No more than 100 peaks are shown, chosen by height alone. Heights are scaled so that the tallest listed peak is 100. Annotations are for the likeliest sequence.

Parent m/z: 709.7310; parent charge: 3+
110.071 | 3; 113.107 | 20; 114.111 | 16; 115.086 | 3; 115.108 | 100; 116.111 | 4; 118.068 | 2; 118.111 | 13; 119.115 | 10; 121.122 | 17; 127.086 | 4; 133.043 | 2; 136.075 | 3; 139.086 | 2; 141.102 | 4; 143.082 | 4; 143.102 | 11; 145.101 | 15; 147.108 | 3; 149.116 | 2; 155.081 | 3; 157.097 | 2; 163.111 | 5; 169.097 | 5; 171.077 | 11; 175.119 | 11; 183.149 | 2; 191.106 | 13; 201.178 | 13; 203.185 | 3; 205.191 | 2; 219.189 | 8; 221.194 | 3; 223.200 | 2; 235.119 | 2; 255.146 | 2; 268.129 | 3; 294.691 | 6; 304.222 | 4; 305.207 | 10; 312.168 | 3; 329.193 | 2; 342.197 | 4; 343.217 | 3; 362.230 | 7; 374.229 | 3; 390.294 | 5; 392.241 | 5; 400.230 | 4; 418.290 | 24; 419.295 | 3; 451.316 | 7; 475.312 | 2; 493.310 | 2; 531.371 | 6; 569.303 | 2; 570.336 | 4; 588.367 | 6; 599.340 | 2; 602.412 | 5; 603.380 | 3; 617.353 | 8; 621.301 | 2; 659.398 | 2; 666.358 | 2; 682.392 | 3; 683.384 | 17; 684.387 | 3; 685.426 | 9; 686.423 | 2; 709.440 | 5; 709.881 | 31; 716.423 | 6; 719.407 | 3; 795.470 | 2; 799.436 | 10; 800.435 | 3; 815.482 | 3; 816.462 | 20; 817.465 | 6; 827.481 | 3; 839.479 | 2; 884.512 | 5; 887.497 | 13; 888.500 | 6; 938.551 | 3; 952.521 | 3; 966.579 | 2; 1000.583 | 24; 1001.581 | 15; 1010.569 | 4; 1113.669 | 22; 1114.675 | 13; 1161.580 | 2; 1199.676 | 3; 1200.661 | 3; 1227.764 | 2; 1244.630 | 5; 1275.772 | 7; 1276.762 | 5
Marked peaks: 451.316 -> y1 | 294.691 -> y2^2 | 685.426 -> y3 | 343.217 -> y3^2 | 392.241 -> b1 | 588.367 -> b3 | 659.398 -> b4 | 716.423 -> b5 | 815.482 -> b6 | 1161.580 -> b9 | 110.071 -> H immonium | 133.043 -> C(cam) immonium | 113.107 -> tag reporter | 114.111 -> tag reporter | 115.108 -> tag reporter | 116.111 -> tag reporter | 118.111 -> tag reporter | 119.115 -> tag reporter | 121.122 -> tag reporter | 686.423 -> y3 isotope
Candidates:
1. (itraq8)-SPVAGVEGC(cam)PALPHK(itraq8)	fairly confident, 90%
Modified residues: an iTRAQ 8-plex tag on the N-terminus, carbamidomethylation on C9 and an iTRAQ 8-plex tag on K15
Chemical formula: C80[13C]14H155N25[15N]2O26S
Calculated monoisotopic mass: 2126.1768 Da
Precursor error: -2.6 ppm
Intensity explained: 32%
Cleavages seen: 9 of 14
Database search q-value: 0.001
Order not shown by the fragments: P2-V3, E7-C9, P10-L12

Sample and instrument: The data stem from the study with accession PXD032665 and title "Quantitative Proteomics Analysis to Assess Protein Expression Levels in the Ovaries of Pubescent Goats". The origin of the sample is Capra hircus. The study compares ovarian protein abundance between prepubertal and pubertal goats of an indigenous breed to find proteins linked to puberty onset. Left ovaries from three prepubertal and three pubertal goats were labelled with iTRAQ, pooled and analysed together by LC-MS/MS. The sample: strain: Anhui white goat; material: ovary; itraq mix: prepubertal and pubertal ovaries. Proteins were proteolysed with trypsin. The data come from Q Exactive HF.